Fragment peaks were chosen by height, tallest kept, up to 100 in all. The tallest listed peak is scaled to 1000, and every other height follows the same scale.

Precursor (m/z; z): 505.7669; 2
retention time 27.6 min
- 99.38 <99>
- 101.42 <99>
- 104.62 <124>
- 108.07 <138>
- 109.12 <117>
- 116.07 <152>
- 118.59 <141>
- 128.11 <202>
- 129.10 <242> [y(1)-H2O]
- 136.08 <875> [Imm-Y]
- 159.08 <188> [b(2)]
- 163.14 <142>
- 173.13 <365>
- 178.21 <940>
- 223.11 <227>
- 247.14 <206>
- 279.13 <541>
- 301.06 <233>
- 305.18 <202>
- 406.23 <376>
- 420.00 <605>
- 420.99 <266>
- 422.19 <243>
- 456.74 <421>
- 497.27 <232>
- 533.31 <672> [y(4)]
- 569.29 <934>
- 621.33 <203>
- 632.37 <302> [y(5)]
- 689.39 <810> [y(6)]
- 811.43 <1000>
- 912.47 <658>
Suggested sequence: ASYGVSK(+114.04)GK
ID confidence: high, 95%
Lower-ranked matches: ASYGVSKGK(+114.04) (very low, 5%)
Positional isomers that this scan does not fully resolve.
PTMs: a diglycine remnant of ubiquitin on K7
Molecular formula: C43H71N13O15
Theoretical neutral mass: 1009.5193 Da
Precursor mass error: -0.0 ppm
Intensity explained: 26%
Bond coverage: 4 of 8
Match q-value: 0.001
Observed mass: 1009.519 Da

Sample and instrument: Sample organism: Homo sapiens. Sample conditions: strain: HEK293T; material: cells; genotype: mysterin wild type overexpression; extract: K-ε-GG ubiquitin remnant peptide enrichment. The digest was prepared with trypsin. Mass spectrometer Orbitrap Fusion Lumos, fragmentation HCD.